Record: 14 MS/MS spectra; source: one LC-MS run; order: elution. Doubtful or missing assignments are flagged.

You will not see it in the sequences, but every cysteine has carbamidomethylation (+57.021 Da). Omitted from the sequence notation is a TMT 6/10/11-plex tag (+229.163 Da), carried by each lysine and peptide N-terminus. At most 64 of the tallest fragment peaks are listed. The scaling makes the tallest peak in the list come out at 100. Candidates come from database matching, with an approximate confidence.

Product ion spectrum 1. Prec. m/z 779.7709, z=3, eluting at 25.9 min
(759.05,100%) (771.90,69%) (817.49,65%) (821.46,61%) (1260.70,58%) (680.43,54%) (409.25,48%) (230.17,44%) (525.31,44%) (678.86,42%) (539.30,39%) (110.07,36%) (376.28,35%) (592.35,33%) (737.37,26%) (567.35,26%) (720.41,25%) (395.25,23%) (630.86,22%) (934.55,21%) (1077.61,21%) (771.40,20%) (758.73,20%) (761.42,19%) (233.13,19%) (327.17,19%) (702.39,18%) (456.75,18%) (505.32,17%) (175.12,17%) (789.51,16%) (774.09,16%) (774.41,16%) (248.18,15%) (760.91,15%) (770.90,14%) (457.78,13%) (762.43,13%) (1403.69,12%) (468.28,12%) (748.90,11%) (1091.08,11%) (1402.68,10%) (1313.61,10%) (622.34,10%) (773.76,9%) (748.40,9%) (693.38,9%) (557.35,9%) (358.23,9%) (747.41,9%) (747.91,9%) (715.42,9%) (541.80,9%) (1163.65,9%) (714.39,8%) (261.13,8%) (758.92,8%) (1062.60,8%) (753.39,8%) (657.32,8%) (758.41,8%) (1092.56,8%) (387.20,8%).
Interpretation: THVLHPYPTQITQSEK
ID confidence: very strong, 99%
Could also be: nothing close
Error: +0.6 ppm
Organism: Rattus norvegicus
Assignments: 110.07 is imm(H) | 230.17 is tag ion | 233.13 is PY-CO internal | 261.13 is PY internal | 327.17 is PTQ internal | 376.28 is y(1) | 409.25 is b(5)++ | 457.78 is b(6)++ | 468.28 is b(2) | 505.32 is y(2) | 539.30 is b(7)++ | 567.35 is b(3) | 592.35 is y(3) | 622.34 is y(9)-NH3++ | 630.86 is y(9)++ | 680.43 is b(4) | 693.38 is b(10)-H2O++ | 702.39 is b(10)++ | 720.41 is y(4) | 760.91 is y(11)++ | 761.42 is y(11)++ 13C | 773.76 is prec-H2O+++ | 774.09 is prec-NH3+++ | 817.49 is b(5) | 821.46 is y(5) | 934.55 is y(6) | 1062.60 is y(7) | 1077.61 is b(7) | 1163.65 is y(8) | 1260.70 is y(9)

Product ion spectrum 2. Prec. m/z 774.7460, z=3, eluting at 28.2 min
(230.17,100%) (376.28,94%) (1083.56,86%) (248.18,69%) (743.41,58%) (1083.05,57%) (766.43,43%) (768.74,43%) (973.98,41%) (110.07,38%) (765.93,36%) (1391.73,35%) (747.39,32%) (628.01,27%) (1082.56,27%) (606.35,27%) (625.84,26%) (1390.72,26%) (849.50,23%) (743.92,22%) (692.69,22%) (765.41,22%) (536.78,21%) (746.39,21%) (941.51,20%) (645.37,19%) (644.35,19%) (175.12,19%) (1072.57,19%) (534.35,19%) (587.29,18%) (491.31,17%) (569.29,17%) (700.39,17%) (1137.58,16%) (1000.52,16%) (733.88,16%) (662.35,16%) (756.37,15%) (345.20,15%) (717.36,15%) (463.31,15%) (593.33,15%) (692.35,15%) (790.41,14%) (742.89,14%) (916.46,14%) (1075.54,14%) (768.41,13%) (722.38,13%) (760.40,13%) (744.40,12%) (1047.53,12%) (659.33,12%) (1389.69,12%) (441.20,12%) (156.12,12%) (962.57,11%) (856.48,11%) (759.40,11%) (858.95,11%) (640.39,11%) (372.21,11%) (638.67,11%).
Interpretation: unknown

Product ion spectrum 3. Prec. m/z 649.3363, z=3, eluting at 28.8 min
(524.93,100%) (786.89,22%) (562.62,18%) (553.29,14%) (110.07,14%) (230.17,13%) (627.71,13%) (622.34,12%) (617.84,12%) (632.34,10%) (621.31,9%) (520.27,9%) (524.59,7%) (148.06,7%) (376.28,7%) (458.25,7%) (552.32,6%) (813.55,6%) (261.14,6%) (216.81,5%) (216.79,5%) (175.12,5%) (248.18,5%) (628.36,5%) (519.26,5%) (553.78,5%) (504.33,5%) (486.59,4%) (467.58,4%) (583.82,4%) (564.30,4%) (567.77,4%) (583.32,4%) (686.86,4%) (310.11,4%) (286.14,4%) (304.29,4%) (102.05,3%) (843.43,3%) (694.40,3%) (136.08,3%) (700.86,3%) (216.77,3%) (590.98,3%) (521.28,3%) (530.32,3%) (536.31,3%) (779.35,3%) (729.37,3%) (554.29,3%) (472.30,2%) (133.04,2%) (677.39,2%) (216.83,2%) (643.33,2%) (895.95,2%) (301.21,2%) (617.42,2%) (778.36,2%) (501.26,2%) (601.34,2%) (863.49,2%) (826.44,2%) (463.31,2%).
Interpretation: INKECCHGDLLE
ID confidence: very strong, 99%
Could also be: nothing close
Error: +3.5 ppm
Organism: Rattus norvegicus
Assignments: 102.05 is imm(E) | 110.07 is imm(H) | 133.04 is imm(C(cam)) | 148.06 is y(1) | 230.17 is tag ion | 261.14 is y(2) | 472.30 is b(4)++ | 552.32 is b(5)++ | 632.34 is b(6)++ | 643.33 is prec-H2O+++ | 700.86 is b(7)++ | 729.37 is b(8)++ | 778.36 is b(9)-NH3++ | 786.89 is b(9)++ | 843.43 is b(10)++

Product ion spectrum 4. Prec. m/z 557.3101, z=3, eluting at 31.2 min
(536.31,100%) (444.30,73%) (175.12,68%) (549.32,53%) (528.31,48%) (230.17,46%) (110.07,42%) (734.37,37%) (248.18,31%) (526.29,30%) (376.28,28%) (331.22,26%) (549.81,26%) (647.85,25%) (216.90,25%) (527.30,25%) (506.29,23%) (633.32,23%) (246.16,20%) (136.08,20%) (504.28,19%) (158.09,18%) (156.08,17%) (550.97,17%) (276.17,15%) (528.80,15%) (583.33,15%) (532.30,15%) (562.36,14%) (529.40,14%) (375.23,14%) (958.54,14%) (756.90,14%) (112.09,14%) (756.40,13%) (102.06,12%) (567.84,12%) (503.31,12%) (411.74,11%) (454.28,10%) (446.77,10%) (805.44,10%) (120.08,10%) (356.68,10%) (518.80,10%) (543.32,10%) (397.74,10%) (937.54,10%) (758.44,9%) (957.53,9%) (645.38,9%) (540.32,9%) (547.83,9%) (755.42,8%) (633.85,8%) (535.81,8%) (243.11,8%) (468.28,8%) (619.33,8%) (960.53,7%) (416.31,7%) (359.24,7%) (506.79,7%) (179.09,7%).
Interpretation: RYVSSLTEEISR isolated at M+1
ID confidence: very strong, 99%
Could also be: nothing close
Organism: Rattus norvegicus
Assignments: 102.06 is imm(E) | 112.09 is imm(R-NH3) | 136.08 is imm(Y) | 158.09 is y(1)-NH3 | 175.12 is y(1) | 230.17 is tag ion | 375.23 is y(3) | 411.74 is b(5)++ | 468.28 is b(6)++ | 504.28 is y(4) | 518.80 is b(7)++ | 532.30 is b(2)-NH3 | 550.97 is prec-H2O+++ | 583.33 is b(8)++ | 633.32 is y(5) | 647.85 is b(9)++ | 734.37 is y(6) | 805.44 is b(5)-NH3

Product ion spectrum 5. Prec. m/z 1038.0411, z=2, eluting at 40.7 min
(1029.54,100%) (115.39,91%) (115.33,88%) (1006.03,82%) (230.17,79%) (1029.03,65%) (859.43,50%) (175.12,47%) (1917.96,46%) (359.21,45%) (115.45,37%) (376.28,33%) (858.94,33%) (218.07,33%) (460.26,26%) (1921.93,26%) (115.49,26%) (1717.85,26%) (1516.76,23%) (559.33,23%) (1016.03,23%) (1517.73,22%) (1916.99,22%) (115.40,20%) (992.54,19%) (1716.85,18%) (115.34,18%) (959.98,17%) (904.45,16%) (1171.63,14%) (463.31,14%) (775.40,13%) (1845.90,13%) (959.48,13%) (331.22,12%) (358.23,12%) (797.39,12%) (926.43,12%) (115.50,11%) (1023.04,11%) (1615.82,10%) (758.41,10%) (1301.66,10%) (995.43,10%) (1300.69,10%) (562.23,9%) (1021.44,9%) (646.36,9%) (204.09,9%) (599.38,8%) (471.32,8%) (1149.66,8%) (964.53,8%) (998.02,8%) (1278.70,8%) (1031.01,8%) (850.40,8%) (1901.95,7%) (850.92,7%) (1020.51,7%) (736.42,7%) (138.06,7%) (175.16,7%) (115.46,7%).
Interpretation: ETVSEESNVLCLSK + a sodium ion in place of a proton (+21.982 Da) (site open)
ID confidence: strong, 90%
Could also be: nothing close
Assignments: 230.17 is tag ion | 331.22 is a(1) | 359.21 is b(1) | 376.28 is y(1) | 460.26 is b(2) | 463.31 is y(2) | 559.33 is b(3) | 646.36 is b(4) | 736.42 is y(4) | 775.40 is b(5) | 858.94 is y(13)++ | 926.43 is b(6) | 1029.03 is prec-H2O++ | 1029.54 is prec-NH3++ | 1149.66 is y(8) | 1300.69 is y(9) | 1516.76 is y(11) | 1615.82 is y(12) | 1716.85 is y(13) | 1717.85 is y(13) 13C

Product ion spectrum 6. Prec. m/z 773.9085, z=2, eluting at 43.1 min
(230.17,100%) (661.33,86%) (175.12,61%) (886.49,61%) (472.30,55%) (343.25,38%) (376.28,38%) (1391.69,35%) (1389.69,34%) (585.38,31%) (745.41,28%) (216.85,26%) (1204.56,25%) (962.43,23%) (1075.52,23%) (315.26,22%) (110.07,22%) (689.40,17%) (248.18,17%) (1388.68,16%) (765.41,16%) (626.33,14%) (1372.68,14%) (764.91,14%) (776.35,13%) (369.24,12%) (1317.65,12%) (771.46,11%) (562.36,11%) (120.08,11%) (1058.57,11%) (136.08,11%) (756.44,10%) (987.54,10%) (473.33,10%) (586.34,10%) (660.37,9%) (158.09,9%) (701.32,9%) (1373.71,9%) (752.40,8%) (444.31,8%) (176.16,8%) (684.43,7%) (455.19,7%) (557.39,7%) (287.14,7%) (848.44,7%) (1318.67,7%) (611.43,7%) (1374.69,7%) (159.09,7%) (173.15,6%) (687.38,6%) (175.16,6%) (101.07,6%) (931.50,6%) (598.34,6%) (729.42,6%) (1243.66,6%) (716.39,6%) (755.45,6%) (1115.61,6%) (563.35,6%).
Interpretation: LQ(deam)IWDTAGQER
ID confidence: weak, 60%
Could also be: LQ(deam)LWDTAGQER (very weak, 30%)
The sequence fits with Ile and with Leu.
Assignments under the best match: 101.07 is imm(Q) | 158.09 is y(1)-NH3 | 159.09 is imm(W) | 175.12 is y(1) | 230.17 is tag ion | 287.14 is y(2)-NH3 | 315.26 is a(1) | 343.25 is b(1) | 444.31 is a(2) | 472.30 is b(2) | 557.39 is a(3) | 585.38 is b(3) | 661.33 is y(6) | 764.91 is prec-H2O++ | 765.41 is prec-NH3++ | 771.46 is b(4) | 776.35 is y(7) | 886.49 is b(5) | 962.43 is y(8) | 987.54 is b(6) | 1058.57 is b(7) | 1075.52 is y(9) | 1115.61 is b(8) | 1204.56 is y(10) | 1243.66 is b(9) | 1372.68 is b(10)

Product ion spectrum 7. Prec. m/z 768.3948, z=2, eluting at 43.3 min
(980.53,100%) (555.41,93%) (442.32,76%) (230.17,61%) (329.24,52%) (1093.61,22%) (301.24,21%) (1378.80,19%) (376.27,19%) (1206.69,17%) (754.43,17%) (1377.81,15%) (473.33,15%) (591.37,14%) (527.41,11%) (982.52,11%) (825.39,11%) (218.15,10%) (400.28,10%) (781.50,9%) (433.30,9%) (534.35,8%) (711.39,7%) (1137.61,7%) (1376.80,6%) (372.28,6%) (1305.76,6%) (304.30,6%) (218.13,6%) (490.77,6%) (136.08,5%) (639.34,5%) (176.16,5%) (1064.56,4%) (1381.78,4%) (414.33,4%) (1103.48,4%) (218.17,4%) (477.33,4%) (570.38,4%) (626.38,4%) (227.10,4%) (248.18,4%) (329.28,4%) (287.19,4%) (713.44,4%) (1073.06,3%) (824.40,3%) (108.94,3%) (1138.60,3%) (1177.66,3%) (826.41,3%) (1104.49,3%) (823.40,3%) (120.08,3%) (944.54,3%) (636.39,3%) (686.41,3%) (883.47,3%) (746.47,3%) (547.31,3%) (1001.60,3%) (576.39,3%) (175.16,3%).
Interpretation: FFDAN(deam)YDGK
ID confidence: weak, 50%
Could also be: nothing close
Assignments: 120.08 is imm(F) | 136.08 is imm(Y) | 230.17 is tag ion | 376.27 is y(1) | 433.30 is y(2) | 639.34 is b(3) | 711.39 is y(4) | 825.39 is b(5) | 826.41 is y(5) | 1103.48 is b(7)

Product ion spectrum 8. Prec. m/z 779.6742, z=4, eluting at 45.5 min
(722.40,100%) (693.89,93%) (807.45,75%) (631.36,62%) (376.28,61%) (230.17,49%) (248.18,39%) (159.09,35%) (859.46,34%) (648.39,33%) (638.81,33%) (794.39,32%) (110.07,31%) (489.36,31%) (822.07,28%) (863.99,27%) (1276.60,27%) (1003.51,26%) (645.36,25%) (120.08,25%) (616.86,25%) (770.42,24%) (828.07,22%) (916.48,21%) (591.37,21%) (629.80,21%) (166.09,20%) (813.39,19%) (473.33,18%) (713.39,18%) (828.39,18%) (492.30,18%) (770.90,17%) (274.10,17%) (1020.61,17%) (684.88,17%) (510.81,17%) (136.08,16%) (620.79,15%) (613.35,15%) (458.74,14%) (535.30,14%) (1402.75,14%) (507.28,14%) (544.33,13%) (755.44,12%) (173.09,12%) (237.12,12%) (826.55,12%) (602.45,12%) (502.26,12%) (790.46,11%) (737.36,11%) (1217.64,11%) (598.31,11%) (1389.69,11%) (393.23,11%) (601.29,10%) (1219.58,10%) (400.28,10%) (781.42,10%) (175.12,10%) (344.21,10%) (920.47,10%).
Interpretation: AVGSSPMGSSEGLLGLGPGPN(deam)GHSHLLK
ID confidence: very strong, 98%
Could also be: nothing close
Error: +4.5 ppm
Assignments: 110.07 is imm(H) | 230.17 is tag ion | 274.10 is SEG internal | 376.28 is y(1) | 400.28 is b(2) | 489.36 is y(2) | 510.81 is y(7)++ | 544.33 is b(4) | 602.45 is y(3) | 613.35 is b(5)-H2O | 616.86 is y(9)++ | 631.36 is b(5) | 645.36 is y(10)++ | 684.88 is y(11)-H2O++ | 693.89 is y(11)++ | 713.39 is y(12)-H2O++ | 722.40 is y(12)++ | 807.45 is y(14)++ | 859.46 is b(7) | 863.99 is y(15)++ | 916.48 is b(8) | 1003.51 is b(9) | 1020.61 is y(7) | 1219.58 is b(11) | 1276.60 is b(12) | 1389.69 is b(13)

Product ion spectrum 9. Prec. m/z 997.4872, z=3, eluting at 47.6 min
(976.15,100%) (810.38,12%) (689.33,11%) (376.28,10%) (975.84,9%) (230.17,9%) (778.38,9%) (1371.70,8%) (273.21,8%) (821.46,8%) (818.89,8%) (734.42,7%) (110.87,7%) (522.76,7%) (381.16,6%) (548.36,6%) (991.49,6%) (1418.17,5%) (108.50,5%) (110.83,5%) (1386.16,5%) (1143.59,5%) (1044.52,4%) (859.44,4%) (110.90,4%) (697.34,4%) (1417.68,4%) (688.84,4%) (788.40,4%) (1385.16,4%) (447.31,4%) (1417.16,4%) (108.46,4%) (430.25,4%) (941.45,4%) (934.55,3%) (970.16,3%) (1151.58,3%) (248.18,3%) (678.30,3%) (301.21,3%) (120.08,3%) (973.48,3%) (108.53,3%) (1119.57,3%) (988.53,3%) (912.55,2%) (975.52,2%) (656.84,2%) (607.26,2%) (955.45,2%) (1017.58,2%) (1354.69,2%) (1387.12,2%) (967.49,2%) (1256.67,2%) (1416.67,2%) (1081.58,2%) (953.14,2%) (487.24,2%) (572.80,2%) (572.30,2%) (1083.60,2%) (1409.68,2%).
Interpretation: AEGSDVANAVLDGADCIM(ox)LSGETAK plus a sodium ion in place of a proton (+21.982 Da), site not determined
ID confidence: strong, 90%
Could also be: nothing close
Assignments: 230.17 is tag ion | 273.21 is a(1) | 301.21 is b(1) | 376.28 is y(1) | 430.25 is b(2) | 447.31 is y(2) | 548.36 is y(3) | 689.33 is b(5) | 734.42 is y(5) | 778.38 is y(13)-CH4SO++ | 788.40 is b(6) | 810.38 is y(13)++ | 821.46 is y(6) | 859.44 is b(7) | 934.55 is y(7) | 973.48 is b(8) | 976.15 is prec-CH4SO+++ | 991.49 is prec-H2O+++ | 1017.58 is y(8)-CH4SO | 1044.52 is b(9) | 1081.58 is y(8) | 1119.57 is y(20)-CH4SO++ | 1143.59 is b(10) | 1151.58 is y(20)++ | 1256.67 is b(11) | 1354.69 is y(10) | 1371.70 is b(12)

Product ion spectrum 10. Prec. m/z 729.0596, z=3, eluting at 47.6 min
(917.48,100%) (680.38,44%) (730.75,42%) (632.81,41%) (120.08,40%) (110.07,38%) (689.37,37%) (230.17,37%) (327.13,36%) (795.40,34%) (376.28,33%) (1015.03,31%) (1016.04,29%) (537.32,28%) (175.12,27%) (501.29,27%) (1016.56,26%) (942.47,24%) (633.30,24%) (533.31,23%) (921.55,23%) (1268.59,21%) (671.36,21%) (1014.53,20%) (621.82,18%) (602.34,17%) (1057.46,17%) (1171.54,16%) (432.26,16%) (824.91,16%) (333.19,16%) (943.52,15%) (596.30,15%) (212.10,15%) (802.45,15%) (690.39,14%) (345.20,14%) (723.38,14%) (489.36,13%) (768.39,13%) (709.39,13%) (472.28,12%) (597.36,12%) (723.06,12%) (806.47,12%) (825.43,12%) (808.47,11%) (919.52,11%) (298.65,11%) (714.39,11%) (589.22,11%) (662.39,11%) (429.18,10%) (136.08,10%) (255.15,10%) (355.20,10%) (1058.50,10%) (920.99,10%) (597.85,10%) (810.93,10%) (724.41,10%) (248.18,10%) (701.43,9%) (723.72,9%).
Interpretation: DNHLLGTFDLTGIPPAPR, carrying a sodium ion in place of a proton (+21.982 Da) at an undetermined site
ID confidence: weak, 40%
Could also be: nothing close
Assignments: 110.07 is imm(H) | 120.08 is imm(F) | 175.12 is y(1) | 230.17 is tag ion | 255.15 is y(2)-NH3 | 298.65 is b(3)++ | 345.20 is b(1) | 355.20 is b(4)++ | 537.32 is y(5) | 596.30 is b(3) | 632.81 is b(9)++ | 690.39 is y(7)-NH3 | 709.39 is b(4) | 723.06 is prec-H2O+++ | 723.38 is prec-NH3+++ | 768.39 is b(12)++ | 808.47 is y(8) | 920.99 is y(17)++ | 921.55 is y(9)

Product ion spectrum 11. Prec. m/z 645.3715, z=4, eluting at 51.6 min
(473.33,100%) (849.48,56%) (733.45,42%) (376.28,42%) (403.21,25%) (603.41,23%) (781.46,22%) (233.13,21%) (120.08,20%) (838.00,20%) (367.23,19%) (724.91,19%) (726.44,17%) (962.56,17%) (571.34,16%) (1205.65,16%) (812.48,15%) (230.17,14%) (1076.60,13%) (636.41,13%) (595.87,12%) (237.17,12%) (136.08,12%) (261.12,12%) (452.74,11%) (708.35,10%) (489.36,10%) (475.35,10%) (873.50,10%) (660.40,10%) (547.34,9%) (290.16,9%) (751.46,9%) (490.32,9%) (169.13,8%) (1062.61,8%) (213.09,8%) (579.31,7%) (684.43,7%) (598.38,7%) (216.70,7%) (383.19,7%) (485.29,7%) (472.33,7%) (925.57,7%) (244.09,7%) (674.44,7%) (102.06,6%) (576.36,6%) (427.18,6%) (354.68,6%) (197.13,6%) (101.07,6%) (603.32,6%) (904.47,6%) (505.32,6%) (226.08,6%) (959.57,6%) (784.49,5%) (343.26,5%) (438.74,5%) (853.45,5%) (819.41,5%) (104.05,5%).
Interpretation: not identified

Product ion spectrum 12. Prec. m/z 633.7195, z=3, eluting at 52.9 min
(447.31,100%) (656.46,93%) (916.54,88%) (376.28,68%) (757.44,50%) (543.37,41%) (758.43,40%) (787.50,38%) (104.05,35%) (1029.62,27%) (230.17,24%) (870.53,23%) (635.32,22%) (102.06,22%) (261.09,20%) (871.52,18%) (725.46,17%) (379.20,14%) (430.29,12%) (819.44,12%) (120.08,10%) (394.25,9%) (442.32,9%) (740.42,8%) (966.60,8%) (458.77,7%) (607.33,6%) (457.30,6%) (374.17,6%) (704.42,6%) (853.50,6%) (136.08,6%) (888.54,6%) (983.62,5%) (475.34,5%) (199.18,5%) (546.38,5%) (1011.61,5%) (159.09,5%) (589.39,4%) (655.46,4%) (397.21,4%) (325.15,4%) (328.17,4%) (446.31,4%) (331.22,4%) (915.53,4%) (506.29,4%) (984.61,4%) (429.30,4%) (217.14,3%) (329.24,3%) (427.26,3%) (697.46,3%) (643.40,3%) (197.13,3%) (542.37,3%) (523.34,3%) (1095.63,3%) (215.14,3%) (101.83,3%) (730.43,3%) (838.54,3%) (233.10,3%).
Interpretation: TVLIMELINN(-nh3)VAK
ID confidence: weak, 45%
Could also be: TVLIMELIN(-nh3)NVAK (very weak, 30%)
Localization is not certain.
Assignments under the best match: 102.06 is imm(E) | 104.05 is imm(M) | 230.17 is tag ion | 233.10 is ME-CO internal | 261.09 is ME internal | 325.15 is INN(-nh3) internal | 331.22 is b(1) | 374.17 is IME internal | 376.28 is y(1) | 427.26 is y(6)-NH3++ | 429.30 is y(2)-H2O | 430.29 is b(2) | 447.31 is y(2) | 543.37 is b(3) | 546.38 is y(3) | 643.40 is y(4) | 656.46 is b(4) | 740.42 is y(5)-NH3 | 757.44 is y(5) | 787.50 is b(5) | 853.50 is y(6)-NH3 | 870.53 is y(6) | 888.54 is a(6) | 916.54 is b(6) | 1011.61 is b(7)-H2O | 1029.62 is b(7) | 1095.63 is y(8)-NH3

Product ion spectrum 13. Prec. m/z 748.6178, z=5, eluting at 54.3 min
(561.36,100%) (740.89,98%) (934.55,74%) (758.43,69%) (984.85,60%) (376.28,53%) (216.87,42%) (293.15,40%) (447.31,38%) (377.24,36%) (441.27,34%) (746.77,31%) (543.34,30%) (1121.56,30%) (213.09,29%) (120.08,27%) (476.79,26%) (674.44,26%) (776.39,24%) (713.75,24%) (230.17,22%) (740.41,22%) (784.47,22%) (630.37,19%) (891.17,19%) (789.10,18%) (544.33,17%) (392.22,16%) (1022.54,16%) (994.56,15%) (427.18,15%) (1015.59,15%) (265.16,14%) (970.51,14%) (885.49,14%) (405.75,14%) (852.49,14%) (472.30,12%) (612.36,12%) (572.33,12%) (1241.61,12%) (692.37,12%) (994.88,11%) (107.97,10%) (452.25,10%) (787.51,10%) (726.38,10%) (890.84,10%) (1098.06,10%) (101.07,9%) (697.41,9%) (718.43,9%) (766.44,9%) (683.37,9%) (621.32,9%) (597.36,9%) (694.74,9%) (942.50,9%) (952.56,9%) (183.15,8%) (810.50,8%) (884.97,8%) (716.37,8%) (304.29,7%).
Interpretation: ELASQPDVDGFLVGGASLKPEFVDIINAK with a sodium ion in place of a proton (+21.982 Da); the site is not settled
ID confidence: strong, 90%
Could also be: nothing close
Assignments: 101.07 is imm(Q) | 120.08 is imm(F) | 213.09 is PD internal | 230.17 is tag ion | 376.28 is y(1) | 427.18 is PDVD internal | 441.27 is VDII internal | 447.31 is y(2) | 472.30 is b(2) | 543.34 is b(3) | 544.33 is y(3)-NH3 | 561.36 is y(3) | 612.36 is b(4)-H2O | 630.37 is b(4) | 674.44 is y(4) | 694.74 is y(15)+++ | 713.75 is y(16)+++ | 740.41 is b(5)-H2O | 746.77 is y(17)+++ | 758.43 is b(5) | 784.47 is y(18)+++ | 852.49 is y(20)+++ | 890.84 is y(21)+++ | 891.17 is y(21)+++ 13C | 970.51 is b(7) | 994.56 is y(24)+++ | 1241.61 is b(10)

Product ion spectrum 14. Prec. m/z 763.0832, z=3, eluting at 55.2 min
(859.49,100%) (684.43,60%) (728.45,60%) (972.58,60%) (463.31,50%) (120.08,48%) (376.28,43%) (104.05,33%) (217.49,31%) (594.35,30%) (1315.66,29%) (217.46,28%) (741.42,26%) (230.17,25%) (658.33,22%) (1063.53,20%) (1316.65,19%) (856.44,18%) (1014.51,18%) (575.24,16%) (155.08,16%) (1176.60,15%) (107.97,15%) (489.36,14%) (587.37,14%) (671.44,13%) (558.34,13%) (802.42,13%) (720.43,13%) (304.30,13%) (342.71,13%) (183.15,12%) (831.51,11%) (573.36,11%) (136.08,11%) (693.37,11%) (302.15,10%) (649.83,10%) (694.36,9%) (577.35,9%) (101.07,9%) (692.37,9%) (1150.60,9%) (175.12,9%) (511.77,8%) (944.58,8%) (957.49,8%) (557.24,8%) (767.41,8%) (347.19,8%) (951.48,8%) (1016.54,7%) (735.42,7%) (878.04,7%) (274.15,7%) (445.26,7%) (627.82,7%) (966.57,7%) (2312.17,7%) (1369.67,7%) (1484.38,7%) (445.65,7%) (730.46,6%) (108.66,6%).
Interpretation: SQILGMIPGFGTDFMSK
ID confidence: very strong, 99%
Could also be: nothing close
Error: +5.2 ppm
Assignments: 101.07 is imm(Q) | 104.05 is imm(M) | 120.08 is imm(F) | 155.08 is PG internal | 230.17 is tag ion | 302.15 is PGF internal | 376.28 is y(1) | 445.26 is b(2) | 463.31 is y(2) | 558.34 is b(3) | 575.24 is PGFGTD internal | 594.35 is y(3) | 658.33 is y(10)++ | 671.44 is b(4) | 728.45 is b(5) | 741.42 is y(4) | 856.44 is y(5) | 859.49 is b(6) | 944.58 is a(7) | 957.49 is y(6) | 972.58 is b(7) | 1014.51 is y(7) | 1315.66 is y(10)

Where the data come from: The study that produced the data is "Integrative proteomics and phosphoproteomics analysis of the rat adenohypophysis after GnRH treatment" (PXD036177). The origin of the sample is Rattus norvegicus. enzyme=trypsin. Recorded with HCD fragmentation (instrument: Q Exactive HF).